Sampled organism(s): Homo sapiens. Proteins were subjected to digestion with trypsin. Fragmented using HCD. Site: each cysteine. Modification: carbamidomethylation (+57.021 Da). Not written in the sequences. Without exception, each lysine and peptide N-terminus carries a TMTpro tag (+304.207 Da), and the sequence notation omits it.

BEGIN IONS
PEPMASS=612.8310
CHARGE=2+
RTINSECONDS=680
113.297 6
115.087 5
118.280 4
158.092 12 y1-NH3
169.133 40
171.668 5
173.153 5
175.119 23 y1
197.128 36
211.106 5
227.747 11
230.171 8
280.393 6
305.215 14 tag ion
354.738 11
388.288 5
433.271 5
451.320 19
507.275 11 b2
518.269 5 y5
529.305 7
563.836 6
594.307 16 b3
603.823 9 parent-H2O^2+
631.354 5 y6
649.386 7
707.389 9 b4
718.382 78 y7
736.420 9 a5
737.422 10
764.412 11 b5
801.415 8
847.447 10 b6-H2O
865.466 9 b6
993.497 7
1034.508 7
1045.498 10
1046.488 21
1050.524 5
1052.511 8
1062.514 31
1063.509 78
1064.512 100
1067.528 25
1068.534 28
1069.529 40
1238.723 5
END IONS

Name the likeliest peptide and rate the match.
SDSLGTQGR, 99%